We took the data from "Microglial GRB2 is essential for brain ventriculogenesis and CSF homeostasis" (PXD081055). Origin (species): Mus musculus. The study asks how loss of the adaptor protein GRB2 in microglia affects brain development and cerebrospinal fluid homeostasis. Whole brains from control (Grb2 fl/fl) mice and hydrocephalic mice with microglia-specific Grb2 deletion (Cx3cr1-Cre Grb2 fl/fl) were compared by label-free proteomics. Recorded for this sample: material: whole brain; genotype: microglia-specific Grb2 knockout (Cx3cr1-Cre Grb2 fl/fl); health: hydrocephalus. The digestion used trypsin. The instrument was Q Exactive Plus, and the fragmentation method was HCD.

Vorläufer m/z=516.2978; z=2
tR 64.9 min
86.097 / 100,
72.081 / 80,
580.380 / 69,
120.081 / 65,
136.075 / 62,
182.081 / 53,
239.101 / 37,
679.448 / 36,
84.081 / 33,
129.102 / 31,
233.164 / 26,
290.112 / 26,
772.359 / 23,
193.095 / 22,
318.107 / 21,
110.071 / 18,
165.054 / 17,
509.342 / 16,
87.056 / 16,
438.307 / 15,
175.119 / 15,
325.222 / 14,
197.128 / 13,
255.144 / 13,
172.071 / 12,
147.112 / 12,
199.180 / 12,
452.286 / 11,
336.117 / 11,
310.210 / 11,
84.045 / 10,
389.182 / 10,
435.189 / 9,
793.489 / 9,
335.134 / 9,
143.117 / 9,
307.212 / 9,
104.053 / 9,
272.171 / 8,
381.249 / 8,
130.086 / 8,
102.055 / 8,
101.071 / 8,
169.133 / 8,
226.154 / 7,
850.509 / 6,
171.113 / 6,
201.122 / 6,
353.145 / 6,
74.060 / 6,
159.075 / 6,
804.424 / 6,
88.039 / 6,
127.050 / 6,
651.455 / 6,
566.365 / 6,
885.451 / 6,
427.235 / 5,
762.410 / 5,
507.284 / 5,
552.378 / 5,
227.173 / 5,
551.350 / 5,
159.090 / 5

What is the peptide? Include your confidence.
* KPVIAAVNGY | confident

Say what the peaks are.
182.081 (y1), 239.101 (y2), 353.145 (y3), 226.154 (b2), 325.222 (b3), 438.307 (b4), 509.342 (b5), 580.380 (b6), 679.448 (b7), 793.489 (b8), 850.509 (b9), 335.134 (y3-H2O), 336.117 (y3-NH3), 435.189 (y4-NH3), 307.212 (b3-H2O), 651.455 (a7), 143.117 (internal AV-CO), 169.133 (internal PV-CO), 171.113 (internal AV), 172.071 (internal NG), 197.128 (internal PV), 310.210 (internal PVI), 381.249 (internal PVIA), 452.286 (internal PVIAA), 551.350 (internal PVIAAV), 72.081 (V immonium), 84.081 (K-NH3 immonium), 86.097 (L/I immonium), 87.056 (N immonium), 136.075 (Y immonium)

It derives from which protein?
Enoyl-CoA hydratase, mitochondrial (Echs1, Q8BH95), residues 128 to 137 (not unique: other genes encoding it, 1).

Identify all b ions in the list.
b2, b3, b4, b5, b6, b7, b8 and b9.

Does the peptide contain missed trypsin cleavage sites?
The peptide contains none.

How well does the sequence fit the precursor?
With a calculated m/z of 516.2978, the error comes to -0.1 ppm.